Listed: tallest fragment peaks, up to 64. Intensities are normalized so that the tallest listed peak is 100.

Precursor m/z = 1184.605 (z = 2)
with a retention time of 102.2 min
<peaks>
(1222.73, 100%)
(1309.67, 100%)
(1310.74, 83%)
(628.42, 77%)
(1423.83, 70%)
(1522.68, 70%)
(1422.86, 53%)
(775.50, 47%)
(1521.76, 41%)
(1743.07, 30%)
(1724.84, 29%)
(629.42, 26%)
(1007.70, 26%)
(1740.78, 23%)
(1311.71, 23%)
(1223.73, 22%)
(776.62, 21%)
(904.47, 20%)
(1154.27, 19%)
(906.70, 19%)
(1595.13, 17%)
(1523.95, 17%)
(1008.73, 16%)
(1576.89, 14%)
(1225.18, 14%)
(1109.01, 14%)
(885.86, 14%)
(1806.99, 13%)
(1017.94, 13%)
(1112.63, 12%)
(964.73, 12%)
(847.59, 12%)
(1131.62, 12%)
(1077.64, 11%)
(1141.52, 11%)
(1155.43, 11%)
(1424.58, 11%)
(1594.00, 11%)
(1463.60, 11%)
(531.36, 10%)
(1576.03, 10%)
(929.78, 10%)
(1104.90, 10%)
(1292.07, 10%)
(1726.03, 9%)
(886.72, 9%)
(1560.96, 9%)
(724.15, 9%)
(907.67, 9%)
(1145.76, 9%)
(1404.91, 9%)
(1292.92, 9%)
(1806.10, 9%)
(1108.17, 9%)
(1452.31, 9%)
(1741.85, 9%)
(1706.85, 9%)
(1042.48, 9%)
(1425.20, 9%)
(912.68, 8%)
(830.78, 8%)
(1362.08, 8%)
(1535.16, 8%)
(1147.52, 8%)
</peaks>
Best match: K[Carbamyl]DLYGNIVLSGGTTMFPGIADR
Certainty: 0.65
Competing matches: [Carbamyl]-KDLYGNIVLSGGTTMFPGIADR - 0.25
Localization is not certain.
Neutral mass: 2367.195 Da
Peak annotations, assuming the first:
y5	531.36
y6	628.42
y6 13C	629.42
y7	775.50
y7 13C	776.62
b7	847.59
y8	906.70
y8 13C	907.67
y9	1007.70
y9 13C	1008.73
b9-17	1042.48
y12	1222.73
y12 13C	1223.73
y13	1309.67
y13 13C	1310.74
y14	1422.86
y15	1521.76
b15-17	1576.89
b15	1594.00
b16	1740.78
b16 13C	1741.85
y18	1806.10

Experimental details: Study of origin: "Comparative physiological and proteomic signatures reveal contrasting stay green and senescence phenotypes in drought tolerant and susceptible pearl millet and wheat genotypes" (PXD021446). The study's record names Triticum aestivum and [Pennisetum] glaucum subsp. monodii. Recorded for this sample: extract: total protein, SDS-PAGE pre-fractionated, in-gel tryptic digest. The sample was digested using trypsin. Data were collected with CID fragmentation on LTQ Orbitrap Elite. MS2 resolution: low (0.5 m/z tolerance).